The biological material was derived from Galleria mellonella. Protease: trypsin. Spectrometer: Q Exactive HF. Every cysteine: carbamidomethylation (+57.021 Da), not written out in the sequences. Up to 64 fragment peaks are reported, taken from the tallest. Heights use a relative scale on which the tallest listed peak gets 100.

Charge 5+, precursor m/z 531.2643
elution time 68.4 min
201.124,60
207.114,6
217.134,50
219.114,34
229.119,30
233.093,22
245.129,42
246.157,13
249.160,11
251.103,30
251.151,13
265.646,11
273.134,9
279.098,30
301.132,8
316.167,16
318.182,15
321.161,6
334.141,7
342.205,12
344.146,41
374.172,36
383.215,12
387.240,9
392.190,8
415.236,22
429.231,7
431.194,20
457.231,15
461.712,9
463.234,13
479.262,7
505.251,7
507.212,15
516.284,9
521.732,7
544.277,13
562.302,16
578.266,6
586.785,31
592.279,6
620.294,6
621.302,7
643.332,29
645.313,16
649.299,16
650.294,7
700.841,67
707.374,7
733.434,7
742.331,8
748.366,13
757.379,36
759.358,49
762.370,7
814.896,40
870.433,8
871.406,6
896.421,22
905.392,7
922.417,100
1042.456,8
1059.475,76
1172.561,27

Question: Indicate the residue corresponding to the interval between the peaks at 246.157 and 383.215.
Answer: A difference of 137.058 is observed; it matches histidine (H), residue mass 137.059.

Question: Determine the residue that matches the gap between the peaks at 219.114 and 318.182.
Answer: Peak-to-peak difference 99.068; matches valine (V), residue mass 99.068.

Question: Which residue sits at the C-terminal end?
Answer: R, arginine.

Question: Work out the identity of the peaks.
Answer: 922.417 y7, 1059.475 y8, 700.841 y11^2, 201.124 DL-CO internal, 217.134 PF-CO internal, 759.358 y6, 245.129 PF internal, 344.146 DLD internal, 814.896 y13^2, 757.379 y12^2, 374.172 PFE internal, 219.114 b2, 586.785 y9^2, 279.098 YD internal, 229.119 DL internal, 251.103 YD-CO internal, 643.332 y10^2, 1172.561 y9, 415.236 b4, 896.421 y14^2, 431.194 PFEG internal, 562.302 b5, 645.313 y5, 457.231 DLDI internal, 507.212 YDLD internal, 318.182 b3, 251.151 IH internal, 748.366 b7, 544.277 PFEGL internal, 246.157 y2, 342.205 LDI internal, 383.215 y3, 265.646 y4^2, 273.134 HY-CO internal, 461.712 y7^2, 387.240 a4, 301.132 HY internal, 742.331 y6-NH3, 1042.456 y8-NH3, 479.262 DIIH internal, 905.392 y7-NH3, 521.732 y8-NH3^2, 505.251 y12^3, 334.141 FEG internal, 578.266 y9-NH3^2

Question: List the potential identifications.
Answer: {"FAVPFEGLYDLDIIHYNDFHAR": "99%"}

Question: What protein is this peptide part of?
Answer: apyrase (Apl, A0A3G1T1Q5), residues 24 to 45; the same sequence is also encoded elsewhere (other genes: 1).

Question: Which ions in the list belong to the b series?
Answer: b2, b3, b4, b5 and b7.